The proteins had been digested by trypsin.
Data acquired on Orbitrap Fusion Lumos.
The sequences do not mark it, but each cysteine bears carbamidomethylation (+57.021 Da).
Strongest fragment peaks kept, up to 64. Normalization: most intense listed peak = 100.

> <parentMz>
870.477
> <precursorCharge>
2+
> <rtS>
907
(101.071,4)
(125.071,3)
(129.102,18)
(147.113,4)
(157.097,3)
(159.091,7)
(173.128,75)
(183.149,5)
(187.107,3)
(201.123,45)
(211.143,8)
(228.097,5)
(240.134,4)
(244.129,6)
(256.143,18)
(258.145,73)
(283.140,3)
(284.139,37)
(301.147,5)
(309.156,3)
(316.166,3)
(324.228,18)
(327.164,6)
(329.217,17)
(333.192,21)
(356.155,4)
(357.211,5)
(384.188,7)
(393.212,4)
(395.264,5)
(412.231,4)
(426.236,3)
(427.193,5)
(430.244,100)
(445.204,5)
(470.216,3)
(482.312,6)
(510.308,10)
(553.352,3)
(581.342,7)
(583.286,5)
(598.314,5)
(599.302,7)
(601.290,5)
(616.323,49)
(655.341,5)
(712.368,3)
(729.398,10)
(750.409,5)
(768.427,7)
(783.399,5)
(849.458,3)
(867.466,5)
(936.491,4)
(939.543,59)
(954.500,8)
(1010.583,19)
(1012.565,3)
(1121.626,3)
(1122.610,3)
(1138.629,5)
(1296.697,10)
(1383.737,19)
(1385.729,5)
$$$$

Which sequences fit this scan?
- TVGVSGTQAPLLWPWK, 0.99

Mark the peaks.
y1: 147.113
y2: 333.192
y3: 430.244
y4: 616.323
y7: 939.543
y8: 1010.583
y9: 1138.629
y11: 1296.697
y12: 1383.737
b2: 201.123
b3: 258.145
b4: 357.211
y1-H2O: 129.102
y2-NH3: 316.166
y3-H2O: 412.231
y4-H2O: 598.314
y4-NH3: 599.302
b3-H2O: 240.134
b5-H2O: 426.236
b8-H2O: 712.368
b9-H2O: 783.399
a2: 173.128
a4: 329.217
int. VG: 157.097
int. PL-CO: 183.149
int. VS: 187.107
int. PL: 211.143
int. GVS: 244.129
int. WP-CO: 256.143
int. WP: 284.139
int. PLL: 324.228
int. APLL: 395.264
int. WPW: 470.216
int. PLLW: 510.308
imm Q: 101.071
imm W: 159.091

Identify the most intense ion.
m/z 430.244 is identified as y3, representing the last 3 residues (PWK), charge 1+.